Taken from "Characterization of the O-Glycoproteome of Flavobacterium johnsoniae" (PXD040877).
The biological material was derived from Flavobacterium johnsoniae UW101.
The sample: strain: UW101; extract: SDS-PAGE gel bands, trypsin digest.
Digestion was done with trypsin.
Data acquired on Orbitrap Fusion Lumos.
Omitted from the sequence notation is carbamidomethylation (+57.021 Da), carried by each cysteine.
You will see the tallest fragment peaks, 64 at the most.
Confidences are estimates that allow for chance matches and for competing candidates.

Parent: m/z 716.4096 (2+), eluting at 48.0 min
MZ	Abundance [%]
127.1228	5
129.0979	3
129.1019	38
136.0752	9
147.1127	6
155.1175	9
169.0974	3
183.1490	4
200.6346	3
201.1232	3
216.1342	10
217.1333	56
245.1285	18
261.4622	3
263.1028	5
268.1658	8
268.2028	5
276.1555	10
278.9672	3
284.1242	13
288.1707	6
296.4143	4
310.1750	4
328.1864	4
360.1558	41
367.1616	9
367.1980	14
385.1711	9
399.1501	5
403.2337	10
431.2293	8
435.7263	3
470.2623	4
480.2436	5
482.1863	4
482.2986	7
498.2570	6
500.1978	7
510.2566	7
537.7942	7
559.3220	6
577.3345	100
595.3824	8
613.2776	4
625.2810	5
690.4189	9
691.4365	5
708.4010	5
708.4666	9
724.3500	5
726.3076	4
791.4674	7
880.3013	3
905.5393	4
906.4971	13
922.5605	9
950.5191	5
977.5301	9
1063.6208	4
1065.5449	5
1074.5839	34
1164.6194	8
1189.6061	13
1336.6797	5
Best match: (+26.02)-KLVDLLVDFSKE
Estimated confidence: very low
Ions assigned:
276.16 y2
510.26 y4
625.28 y5
724.35 y6
950.52 y8
1065.54 y9
1164.62 y10
155.12 b1
268.20 b2
482.30 b4
595.38 b5
708.47 b6
922.56 b8
691.44 b6-NH3
905.54 b8-NH3
127.12 a1